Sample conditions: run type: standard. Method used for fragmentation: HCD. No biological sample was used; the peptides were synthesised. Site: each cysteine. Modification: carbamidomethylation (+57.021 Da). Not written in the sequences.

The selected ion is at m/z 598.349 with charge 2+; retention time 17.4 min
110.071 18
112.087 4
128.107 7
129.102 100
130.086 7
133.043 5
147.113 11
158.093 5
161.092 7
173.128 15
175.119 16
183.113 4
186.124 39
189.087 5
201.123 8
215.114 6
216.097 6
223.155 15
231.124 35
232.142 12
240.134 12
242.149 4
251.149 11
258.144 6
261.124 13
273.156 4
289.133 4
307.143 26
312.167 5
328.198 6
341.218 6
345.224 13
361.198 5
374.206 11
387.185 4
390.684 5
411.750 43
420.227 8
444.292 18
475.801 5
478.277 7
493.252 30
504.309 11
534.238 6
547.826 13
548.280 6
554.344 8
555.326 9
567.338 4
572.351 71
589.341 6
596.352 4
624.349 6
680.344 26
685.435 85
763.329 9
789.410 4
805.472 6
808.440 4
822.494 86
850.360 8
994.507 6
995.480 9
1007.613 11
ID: TSGKHIQVLGR
Estimated probability: 99%
Elemental formula: C51H90N18O15; Bond coverage: 10 of 10; Measured neutral mass: 1194.683 Da
Marked peaks:
110.071 18 imm. H
112.087 4 imm. R-NH3
128.107 7 unassigned
129.102 100 unassigned
130.086 7 unassigned
133.043 5 unassigned
147.113 11 unassigned
158.093 5 y1-NH3+
161.092 7 a2+
173.128 15 unassigned
175.119 16 y1+
183.113 4 unassigned
186.124 39 internal-GK
189.087 5 b2+
201.123 8 unassigned
215.114 6 y2-NH3+
216.097 6 unassigned
223.155 15 internal-HI-CO
231.124 35 unassigned
232.142 12 y2+
240.134 12 unassigned
242.149 4 internal-IQ
251.149 11 internal-HI
258.144 6 unassigned
261.124 13 unassigned
273.156 4 internal-SGK
289.133 4 unassigned
307.143 26 unassigned
312.167 5 unassigned
328.198 6 y3-NH3+
341.218 6 internal-IQV
345.224 13 y3+
361.198 5 unassigned
374.206 11 b4+
387.185 4 unassigned
390.684 5 unassigned
411.750 43 y7++
420.227 8 unassigned
444.292 18 y4+
475.801 5 y8++
478.277 7 internal-HIQV
493.252 30 b5-H2O+
504.309 11 y9++
534.238 6 unassigned
547.826 13 y10++
548.280 6 unassigned
554.344 8 unassigned
555.326 9 y5-NH3+
567.338 4 unassigned
572.351 71 y5+
589.341 6 precursor-H2O++
596.352 4 a6+
624.349 6 b6+
680.344 26 unassigned
685.435 85 y6+
763.329 9 unassigned
789.410 4 unassigned
805.472 6 y7-NH3+
808.440 4 unassigned
822.494 86 y7+
850.360 8 unassigned
994.507 6 unassigned
995.480 9 unassigned
1007.613 11 y9+